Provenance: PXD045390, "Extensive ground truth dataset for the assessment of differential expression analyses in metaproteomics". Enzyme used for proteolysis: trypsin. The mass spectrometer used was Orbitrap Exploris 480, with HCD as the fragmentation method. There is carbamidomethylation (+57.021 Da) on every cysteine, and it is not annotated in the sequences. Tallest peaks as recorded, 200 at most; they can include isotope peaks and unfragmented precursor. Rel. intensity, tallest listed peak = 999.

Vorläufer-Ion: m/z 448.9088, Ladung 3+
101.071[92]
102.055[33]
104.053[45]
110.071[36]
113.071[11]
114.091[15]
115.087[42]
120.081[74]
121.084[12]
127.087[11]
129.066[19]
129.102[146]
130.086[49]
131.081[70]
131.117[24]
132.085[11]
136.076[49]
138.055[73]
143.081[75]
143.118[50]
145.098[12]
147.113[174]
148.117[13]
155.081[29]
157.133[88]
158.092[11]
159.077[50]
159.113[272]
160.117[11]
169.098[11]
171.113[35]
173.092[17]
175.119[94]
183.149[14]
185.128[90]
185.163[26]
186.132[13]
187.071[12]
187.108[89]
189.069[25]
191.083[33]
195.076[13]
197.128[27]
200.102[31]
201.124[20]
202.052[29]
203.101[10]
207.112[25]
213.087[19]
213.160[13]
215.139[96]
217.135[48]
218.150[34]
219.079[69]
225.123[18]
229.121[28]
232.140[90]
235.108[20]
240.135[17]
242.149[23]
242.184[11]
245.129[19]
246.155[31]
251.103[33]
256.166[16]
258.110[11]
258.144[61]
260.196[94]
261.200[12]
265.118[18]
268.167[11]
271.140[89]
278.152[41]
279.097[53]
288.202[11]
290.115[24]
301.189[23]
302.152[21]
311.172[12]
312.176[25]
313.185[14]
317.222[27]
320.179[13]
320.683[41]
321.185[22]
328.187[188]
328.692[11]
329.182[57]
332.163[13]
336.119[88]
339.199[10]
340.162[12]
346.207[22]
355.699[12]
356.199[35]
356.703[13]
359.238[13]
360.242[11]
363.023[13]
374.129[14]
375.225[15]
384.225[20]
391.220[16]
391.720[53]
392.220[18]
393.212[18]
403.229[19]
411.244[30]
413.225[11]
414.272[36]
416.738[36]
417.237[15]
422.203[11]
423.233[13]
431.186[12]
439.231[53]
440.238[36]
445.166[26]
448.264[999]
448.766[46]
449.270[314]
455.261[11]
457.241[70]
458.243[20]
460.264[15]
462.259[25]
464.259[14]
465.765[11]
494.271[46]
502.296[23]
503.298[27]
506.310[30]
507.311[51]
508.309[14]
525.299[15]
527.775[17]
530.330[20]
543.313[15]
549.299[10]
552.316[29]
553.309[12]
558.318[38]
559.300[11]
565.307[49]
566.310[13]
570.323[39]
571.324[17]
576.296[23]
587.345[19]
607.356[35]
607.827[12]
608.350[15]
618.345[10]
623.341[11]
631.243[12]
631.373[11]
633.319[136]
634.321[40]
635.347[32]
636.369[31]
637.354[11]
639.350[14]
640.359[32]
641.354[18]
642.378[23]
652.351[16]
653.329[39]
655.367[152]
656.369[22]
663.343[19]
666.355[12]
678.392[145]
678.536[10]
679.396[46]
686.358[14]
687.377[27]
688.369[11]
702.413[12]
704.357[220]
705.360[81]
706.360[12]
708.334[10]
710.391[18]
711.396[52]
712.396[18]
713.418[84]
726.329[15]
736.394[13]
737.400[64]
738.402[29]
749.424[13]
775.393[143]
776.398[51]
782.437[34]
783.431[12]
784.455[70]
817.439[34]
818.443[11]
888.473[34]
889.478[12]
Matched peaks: 147.113 [y1] | 260.196 [y2] | 375.225 [y3] | 462.259 [y4] | 576.296 [y5] | 633.319 [y6] | 704.357 [y7] | 775.393 [y8] | 888.473 [y9] | 187.108 [b2] | 258.144 [b3] | 329.182 [b4] | 457.241 [b5] | 570.323 [b6] | 129.102 [y1-18] | 130.086 [y1-17] | 242.184 [y2-18] | 169.098 [b2-18] | 240.135 [b3-18] | 311.172 [b4-18] | 439.231 [b5-18] | 552.316 [b6-18] | 159.113 [a2] | 301.189 [a4] | 200.102 [int. AAG] | 242.149 [int. VAA] | 256.166 [int. IAA] | 271.140 [int. AAQ] | 313.185 [int. AQI] | 374.129 [int. GNSD] | 384.225 [int. AAQI] | 101.071 [imm(Q)] | 148.117 [y1 isotope] | 160.117 [a2 isotope] | 261.200 [y2 isotope] | 458.243 [b5 isotope] | 571.324 [b6 isotope] | 634.321 [y6 isotope] | 705.360 [y7 isotope] | 706.360 [y7 2nd isotope] | 776.398 [y8 isotope] | 889.478 [y9 isotope]
Candidates, best first:
* SVAAQIAAGNSDIK - 0.99
Mods: none | Intensity explained: 28% | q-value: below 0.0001 | Observed mass: 1343.705 Da | Order not shown by the fragments: S1-V2